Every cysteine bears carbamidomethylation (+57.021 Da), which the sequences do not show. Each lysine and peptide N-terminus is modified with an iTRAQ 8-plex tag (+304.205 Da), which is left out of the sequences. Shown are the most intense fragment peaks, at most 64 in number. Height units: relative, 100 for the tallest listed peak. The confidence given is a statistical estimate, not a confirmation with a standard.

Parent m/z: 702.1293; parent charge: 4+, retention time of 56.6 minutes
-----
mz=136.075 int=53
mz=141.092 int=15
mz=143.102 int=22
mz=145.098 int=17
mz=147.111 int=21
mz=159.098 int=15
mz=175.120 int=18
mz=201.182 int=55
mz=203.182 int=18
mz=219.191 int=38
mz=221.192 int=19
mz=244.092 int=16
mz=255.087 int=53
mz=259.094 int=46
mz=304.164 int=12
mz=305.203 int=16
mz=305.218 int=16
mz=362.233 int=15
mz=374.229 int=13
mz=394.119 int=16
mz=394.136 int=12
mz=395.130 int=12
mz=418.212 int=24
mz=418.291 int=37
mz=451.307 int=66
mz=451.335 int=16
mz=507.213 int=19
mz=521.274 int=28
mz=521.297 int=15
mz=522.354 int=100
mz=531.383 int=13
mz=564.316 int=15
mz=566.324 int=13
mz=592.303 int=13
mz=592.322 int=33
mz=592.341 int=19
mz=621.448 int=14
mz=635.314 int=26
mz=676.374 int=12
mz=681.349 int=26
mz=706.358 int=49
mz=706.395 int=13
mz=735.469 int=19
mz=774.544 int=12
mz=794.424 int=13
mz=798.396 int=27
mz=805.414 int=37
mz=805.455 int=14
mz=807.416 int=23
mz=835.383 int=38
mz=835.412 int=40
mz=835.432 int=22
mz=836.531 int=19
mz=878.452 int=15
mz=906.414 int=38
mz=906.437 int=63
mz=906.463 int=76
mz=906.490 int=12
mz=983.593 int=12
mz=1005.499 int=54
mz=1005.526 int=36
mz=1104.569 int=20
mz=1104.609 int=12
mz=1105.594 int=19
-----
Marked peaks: 522.354 [y2], 906.437 [b6], 136.075 [Y immonium], 706.358 [b4], 835.412 [b5], 1005.526 [b7], 592.322 [b3], 807.416 [a5], 1104.569 [b8], 836.531 [y5], 507.213 [internal-LYDD], 735.469 [y4], 521.297 [b2], 878.452 [a6], 983.593 [y6]
Call: SEANEAVVLLYDDVFTNVAK
Posterior probability: 99%
Modifications: only the fixed ones | Precursor mass error: -6.3 ppm | Matched intensity: 31% | Cleavages seen: 11 of 19 | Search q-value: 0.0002 | From protein: EF-hand domain-containing protein (Ahy_A06g027524, A0A445CP21) | Residues: 274-293 | Organism: Arachis hypogaea | Neutral mass: 2804.488 Da

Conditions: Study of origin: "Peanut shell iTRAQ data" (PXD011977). The sample was obtained from Arachis hypogaea. Sample conditions: run type: fraction series; material: shell; extract: high-pH reversed-phase peptide fraction; itraq channels: mixed treatment conditions. Digest: trypsin. The experiment used TripleTOF 5600 as its mass spectrometer.